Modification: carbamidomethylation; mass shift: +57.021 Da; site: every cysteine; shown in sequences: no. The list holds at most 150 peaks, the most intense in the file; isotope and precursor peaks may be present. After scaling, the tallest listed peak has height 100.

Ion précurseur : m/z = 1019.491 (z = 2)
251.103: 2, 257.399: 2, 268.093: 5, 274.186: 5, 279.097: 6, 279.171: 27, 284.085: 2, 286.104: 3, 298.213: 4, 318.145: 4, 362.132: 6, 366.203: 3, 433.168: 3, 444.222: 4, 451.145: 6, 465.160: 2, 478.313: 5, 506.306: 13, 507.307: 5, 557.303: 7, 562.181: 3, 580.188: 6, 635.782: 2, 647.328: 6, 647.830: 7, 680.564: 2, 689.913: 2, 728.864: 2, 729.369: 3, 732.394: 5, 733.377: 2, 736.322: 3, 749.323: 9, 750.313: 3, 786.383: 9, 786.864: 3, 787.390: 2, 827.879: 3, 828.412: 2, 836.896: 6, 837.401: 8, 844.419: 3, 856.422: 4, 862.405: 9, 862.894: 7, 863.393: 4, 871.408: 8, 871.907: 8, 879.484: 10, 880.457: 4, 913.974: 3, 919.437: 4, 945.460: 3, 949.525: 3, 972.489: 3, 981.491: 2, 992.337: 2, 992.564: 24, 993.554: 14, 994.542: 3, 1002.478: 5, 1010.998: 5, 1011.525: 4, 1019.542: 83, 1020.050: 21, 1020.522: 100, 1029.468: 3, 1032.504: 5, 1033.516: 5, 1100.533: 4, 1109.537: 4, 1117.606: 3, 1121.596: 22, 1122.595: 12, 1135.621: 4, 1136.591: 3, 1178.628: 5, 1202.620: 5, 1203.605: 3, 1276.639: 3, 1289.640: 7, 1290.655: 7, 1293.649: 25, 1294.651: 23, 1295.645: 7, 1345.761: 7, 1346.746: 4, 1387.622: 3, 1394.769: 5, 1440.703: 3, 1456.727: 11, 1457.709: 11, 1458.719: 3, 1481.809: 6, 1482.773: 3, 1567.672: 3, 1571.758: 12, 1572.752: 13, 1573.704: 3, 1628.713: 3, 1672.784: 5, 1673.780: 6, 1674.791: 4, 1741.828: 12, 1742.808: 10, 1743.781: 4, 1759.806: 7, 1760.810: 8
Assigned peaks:
* 251.103 = int(DY-CO)
* 279.097 = int(DY)
* 279.171 = y2
* 298.213 = b3
* 366.203 = y3
* 451.145 = int(GDYD)
* 465.160 = int(EGDY)
* 478.313 = a5
* 506.306 = b5
* 507.307 = b5 13C
* 647.328 = b12^2
* 647.830 = b12^2 13C
* 728.864 = b13^2
* 729.369 = b13^2 13C
* 732.394 = b7
* 786.383 = b14^2
* 827.879 = b15-H2O^2
* 836.896 = b15^2
* 837.401 = b15^2 13C
* 871.408 = b16-H2O^2
* 871.907 = b16-H2O^2 13C
* 879.484 = b8
* 992.564 = b9
* 1010.998 = precursor-NH3^2
* 1121.596 = b10
* 1122.595 = b10 13C
* 1178.628 = b11
* 1293.649 = b12
* 1294.651 = b12 13C
* 1295.645 = b12 13C2
* 1456.727 = b13
* 1571.758 = b14
* 1572.752 = b14 13C
* 1672.784 = b15
* 1673.780 = b15 13C
* 1674.791 = b15 13C2
* 1741.828 = b16-H2O
* 1759.806 = b16
* 1760.810 = b16 13C
Call: AILAHPEFIEGDYDTSFL (99%)
Monoisotopic mass: 2036.9731 Da
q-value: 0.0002
Protein: Propionyl-CoA carboxylase, alpha subunit (pccA, Q1DDA2)
Position in protein: 425-442
Protein's organism: Myxococcus xanthus
Precursor neutral mass: 2036.967 Da
Cleavage: one end was not made by the enzyme
Order not shown by the fragments: A1-L3, A4-H5, P6-E7, F17-L18

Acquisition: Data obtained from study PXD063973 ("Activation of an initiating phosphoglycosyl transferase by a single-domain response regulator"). The sample material stems from Myxococcus xanthus DK 1622. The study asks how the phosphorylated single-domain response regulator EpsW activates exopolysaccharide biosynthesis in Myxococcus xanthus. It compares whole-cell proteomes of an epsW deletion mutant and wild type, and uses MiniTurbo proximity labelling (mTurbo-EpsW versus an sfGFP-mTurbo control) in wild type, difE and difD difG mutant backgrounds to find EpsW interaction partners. Experimental condition: strain: DK1622 background; material: cells. Peptides were produced with trypsin as the protease. Instrument: Orbitrap Exploris 480; fragmentation: HCD.